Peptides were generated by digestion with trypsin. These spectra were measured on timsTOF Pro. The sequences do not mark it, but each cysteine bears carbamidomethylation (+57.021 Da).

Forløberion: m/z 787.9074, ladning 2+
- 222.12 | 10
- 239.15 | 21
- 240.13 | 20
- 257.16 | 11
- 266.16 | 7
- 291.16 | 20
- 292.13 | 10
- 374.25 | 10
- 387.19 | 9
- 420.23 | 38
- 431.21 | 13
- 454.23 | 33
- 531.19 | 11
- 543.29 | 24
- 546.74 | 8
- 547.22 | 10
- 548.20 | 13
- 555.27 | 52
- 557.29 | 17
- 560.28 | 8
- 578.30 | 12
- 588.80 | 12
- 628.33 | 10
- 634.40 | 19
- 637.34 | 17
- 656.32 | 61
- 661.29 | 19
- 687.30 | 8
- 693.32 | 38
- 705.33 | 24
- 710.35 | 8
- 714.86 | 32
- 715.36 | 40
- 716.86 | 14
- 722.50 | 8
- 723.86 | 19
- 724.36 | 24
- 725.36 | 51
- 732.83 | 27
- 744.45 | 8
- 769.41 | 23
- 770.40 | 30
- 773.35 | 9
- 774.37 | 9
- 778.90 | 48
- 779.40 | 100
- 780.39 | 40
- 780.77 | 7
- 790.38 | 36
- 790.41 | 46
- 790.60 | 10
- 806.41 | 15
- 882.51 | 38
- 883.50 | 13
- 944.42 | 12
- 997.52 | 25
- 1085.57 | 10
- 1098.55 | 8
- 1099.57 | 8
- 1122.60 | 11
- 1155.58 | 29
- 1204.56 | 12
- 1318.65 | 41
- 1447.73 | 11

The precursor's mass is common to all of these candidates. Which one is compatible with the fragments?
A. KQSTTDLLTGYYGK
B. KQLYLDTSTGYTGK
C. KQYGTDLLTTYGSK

C, peptide KQYGTDLLTTYGSK. b and y ions matched in the spectrum: 4 for A, 4 for B and 17 for C.

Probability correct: 0.99
Fragment matches: 779.40 [parent-NH3^2+], 656.32 [y(6)], 555.27 [y(5)], 778.90 [parent-H2O^2+], 1318.65 [y(12)], 715.36 [y(13)-NH3^2+], 693.32 [b(6)], 882.51 [y(8)], 420.23 [b(3)], 454.23 [y(4)], 714.86 [b(13)^2+], 1155.58 [y(11)], 997.52 [y(9)], 724.36 [y(13)^2+ 13C], 769.41 [y(7)], 239.15 [b(2)-H2O], 291.16 [y(3)], 240.13 [b(2)-NH3], 723.86 [y(13)^2+], 806.41 [b(7)], 578.30 [b(5)], 257.16 [b(2)], 292.13 [int. QY], 387.19 [int. GTDL], 560.28 [b(5)-H2O], 1098.55 [y(10)]